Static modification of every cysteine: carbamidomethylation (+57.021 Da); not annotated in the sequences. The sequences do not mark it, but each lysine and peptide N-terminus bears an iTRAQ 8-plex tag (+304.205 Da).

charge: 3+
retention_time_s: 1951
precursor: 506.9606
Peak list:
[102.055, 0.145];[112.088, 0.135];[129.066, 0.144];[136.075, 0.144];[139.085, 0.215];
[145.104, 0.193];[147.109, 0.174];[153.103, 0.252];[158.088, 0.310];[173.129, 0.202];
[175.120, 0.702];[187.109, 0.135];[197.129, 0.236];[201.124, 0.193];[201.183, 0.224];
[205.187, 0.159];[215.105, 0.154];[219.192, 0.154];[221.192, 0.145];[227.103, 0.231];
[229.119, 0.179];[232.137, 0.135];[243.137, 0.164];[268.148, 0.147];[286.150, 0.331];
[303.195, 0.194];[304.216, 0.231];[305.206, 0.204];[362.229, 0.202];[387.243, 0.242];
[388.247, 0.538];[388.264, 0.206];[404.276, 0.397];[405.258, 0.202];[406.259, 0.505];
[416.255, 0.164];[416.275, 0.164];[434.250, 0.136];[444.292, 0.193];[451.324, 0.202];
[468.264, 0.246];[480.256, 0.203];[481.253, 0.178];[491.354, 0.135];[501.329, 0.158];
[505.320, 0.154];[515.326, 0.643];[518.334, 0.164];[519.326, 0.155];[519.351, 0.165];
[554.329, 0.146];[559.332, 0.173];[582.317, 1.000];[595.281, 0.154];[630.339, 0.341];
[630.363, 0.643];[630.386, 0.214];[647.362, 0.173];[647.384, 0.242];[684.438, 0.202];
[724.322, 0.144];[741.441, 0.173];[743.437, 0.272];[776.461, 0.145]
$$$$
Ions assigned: 175.120 [y1 +R] | 416.255 [y3 +IQ] | 515.326 [y4 +V] | 630.363 [y5 +D] | 743.437 [y6 +I] | 406.259 [b1 +T] | 519.351 [b2 +L] | 286.150 [y2-NH3] | 501.329 [b2-H2O] | 630.386 [b3-H2O] | 491.354 [a2] | 102.055 [imm E] | 112.088 [imm R-NH3]
Putative IDs:
* TLEQIDVIQR [0.99]
Mass error: -7.9 ppm | Precursor neutral mass: 1517.860 Da | Order not fixed by the main ion series: E3-Q4, I8-Q9

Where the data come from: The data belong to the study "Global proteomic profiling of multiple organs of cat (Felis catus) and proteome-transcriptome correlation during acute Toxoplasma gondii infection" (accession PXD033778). Taxon: Felis catus. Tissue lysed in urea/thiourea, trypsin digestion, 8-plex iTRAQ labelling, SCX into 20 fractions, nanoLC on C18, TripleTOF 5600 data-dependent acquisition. Sample details: time: 7 days post-infection. Digestion enzyme: trypsin. Mass spectrometer: TripleTOF 5600.